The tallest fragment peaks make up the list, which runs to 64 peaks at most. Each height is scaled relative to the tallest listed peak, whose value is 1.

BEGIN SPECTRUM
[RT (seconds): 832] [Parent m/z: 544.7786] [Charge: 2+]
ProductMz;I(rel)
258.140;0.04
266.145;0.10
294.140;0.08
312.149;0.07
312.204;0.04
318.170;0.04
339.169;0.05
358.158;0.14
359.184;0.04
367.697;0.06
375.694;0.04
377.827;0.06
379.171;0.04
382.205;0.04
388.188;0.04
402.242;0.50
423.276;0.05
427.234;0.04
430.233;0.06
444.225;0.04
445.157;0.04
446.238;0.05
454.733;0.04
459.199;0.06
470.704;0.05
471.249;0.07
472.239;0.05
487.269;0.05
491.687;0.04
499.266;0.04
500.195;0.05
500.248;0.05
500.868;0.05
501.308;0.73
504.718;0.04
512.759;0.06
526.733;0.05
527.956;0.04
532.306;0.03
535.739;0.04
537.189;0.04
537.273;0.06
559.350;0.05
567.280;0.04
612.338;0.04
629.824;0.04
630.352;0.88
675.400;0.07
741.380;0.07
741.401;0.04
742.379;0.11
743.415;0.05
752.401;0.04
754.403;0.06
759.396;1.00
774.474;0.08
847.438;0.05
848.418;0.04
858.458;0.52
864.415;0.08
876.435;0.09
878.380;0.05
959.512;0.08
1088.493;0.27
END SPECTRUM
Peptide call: ETVEEVQVR, 99%
Modifications: none
Chemical formula: C45H77N13O18
Precursor error: -7.6 ppm
Explained intensity: 61%
Precursor neutral mass: 1087.543 Da
Residues whose order the peaks leave open: Q7-R9
Peak assignments:
312.149 b3-H2O
358.158 int(VEE)
402.242 y3
459.199 b4
471.249 y8-H2O^2+
501.308 y4
612.338 y5-H2O
630.352 y5
741.380 y6-H2O
742.379 y6-NH3
759.396 y6
858.458 y7
959.512 y8

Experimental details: Protease used: trypsin.